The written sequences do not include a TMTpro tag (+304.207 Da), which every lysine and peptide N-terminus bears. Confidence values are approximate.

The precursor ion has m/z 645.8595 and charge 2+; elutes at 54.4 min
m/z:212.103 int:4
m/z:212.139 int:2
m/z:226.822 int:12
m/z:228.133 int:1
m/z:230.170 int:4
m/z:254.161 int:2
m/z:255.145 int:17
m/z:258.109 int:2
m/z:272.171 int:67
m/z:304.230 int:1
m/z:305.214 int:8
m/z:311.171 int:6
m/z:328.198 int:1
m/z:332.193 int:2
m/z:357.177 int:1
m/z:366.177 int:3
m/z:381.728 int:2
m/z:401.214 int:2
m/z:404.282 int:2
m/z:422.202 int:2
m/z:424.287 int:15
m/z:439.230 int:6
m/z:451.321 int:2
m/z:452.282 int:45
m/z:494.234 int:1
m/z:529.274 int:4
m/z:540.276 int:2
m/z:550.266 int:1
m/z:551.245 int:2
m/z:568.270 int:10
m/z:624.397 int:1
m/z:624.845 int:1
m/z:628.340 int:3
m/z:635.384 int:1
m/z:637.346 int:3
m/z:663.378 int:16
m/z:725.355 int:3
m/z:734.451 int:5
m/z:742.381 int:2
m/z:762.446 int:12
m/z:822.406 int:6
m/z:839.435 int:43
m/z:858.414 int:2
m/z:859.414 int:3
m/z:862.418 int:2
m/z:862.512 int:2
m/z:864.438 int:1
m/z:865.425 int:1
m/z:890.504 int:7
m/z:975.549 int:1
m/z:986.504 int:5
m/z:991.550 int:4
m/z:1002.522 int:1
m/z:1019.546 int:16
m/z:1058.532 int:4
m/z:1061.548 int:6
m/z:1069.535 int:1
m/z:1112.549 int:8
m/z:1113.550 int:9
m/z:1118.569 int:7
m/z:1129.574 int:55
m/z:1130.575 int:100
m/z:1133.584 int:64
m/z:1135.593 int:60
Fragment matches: y2 272.171, y3 401.214, y4 529.274, y5 628.340, y6 742.381, y7 839.435, b1 452.282, b3 663.378, b4 762.446, b5 890.504, b6 1019.546, y2-H2O 254.161, y2-NH3 255.145, y6-NH3 725.355, y7-NH3 822.406, b6-NH3 1002.522, a1 424.287, a3 635.384, a4 734.451, a5 862.512, a6 991.550, prec-NH3++ 637.346, PNV internal 311.171, VQE internal 357.177, PNVQ internal 439.230, PNVQE internal 568.270, intact tag 305.214
Sequences that fit:
* FPNVQEPR (prob. 99%)
PTMs: only the fixed ones
Molecular formula: C52[13C]7H92N14[15N]2O16
Mass error: -0.6 ppm
Protein's organism: Bdellovibrio bacteriovorus
Measured neutral mass: 1289.704 Da

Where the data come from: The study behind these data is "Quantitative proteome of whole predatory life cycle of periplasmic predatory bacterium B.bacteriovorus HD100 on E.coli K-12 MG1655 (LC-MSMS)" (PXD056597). The sample was sourced from Bdellovibrio bacteriovorus HD100. Sample conditions: strain: HD100 and K-12 MG1655; material: cell pellet; genotype: wild type; medium: Ca/HEPES buffer. Protein digestion was performed with trypsin. Acquisition was done on Orbitrap Fusion Lumos.